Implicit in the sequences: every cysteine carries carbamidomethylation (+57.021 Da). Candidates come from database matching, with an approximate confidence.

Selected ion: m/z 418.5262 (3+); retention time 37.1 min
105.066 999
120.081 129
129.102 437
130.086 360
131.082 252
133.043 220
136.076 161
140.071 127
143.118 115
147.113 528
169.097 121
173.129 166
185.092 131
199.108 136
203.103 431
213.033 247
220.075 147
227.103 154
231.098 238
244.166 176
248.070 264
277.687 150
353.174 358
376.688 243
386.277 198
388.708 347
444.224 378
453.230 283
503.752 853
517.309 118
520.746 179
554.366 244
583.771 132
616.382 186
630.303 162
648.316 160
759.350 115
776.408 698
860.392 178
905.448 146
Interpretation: SCTECVRVDK (confidence 99%)
Monoisotopic mass: 1252.5540 Da
Precursor error: +2.2 ppm
Cleavages seen: 7 of 9
Residues whose order the peaks leave open: R7-D9
Annotated peaks: {"503.752": "y8 2+", "776.408": "y6", "147.113": "y1", "129.102": "y1-H2O", "203.103": "internal TE-CO", "444.224": "y7-H2O 2+", "130.086": "y1-NH3", "388.708": "y6 2+", "453.230": "y7 2+", "248.070": "b2", "231.098": "internal TE", "133.043": "immonium C(cam)", "616.382": "y5", "220.075": "a2", "905.448": "y7", "583.771": "y9 2+", "517.309": "y4"}

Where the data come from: Species sampled: Homo sapiens. Experimental condition: material: colorectal tissue, microdissected cells (FFPE); clinical group: normal mucosa. Proteolytic enzyme: trypsin. Fragmentation used: HCD.